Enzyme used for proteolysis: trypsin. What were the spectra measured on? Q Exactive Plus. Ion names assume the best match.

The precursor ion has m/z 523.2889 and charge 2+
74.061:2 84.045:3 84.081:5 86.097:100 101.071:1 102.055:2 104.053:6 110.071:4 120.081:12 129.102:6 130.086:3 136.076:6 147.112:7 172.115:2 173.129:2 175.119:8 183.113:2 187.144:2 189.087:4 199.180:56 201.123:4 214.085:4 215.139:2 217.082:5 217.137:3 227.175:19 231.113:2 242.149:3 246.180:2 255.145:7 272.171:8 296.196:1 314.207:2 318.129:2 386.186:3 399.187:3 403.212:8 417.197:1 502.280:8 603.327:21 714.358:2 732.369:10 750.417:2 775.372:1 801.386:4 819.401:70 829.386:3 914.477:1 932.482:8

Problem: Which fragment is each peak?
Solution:
175.12: y1+ +R
272.17: y2+ +P
403.21: y3+ +M
502.28: y4+ +V
603.33: y5+ +T
732.37: y6+ +E
819.40: y7+ +S
932.48: y8+ +L
227.18: b2+ +LL
314.21: b3+ +S
255.15: y2-NH3+
386.19: y3-NH3+
714.36: y6-H2O+
801.39: y7-H2O+
914.48: y8-H2O+
296.20: b3-H2O+
199.18: a2+
173.13: int(LS-CO)
183.11: int(LS-H2O)
189.09: int(SE-CO)
201.12: int(LS)
217.08: int(SE)
318.13: int(SET)
417.20: int(SETV)
74.06: imm. T
84.05: imm. E-H2O
86.10: imm. L/I
102.06: imm. E
104.05: imm. M

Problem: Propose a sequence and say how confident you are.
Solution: LLSETVMPR
ID confidence: 0.99

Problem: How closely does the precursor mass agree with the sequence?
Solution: m/z calculated: 523.2892. Resulting error: -0.5 ppm.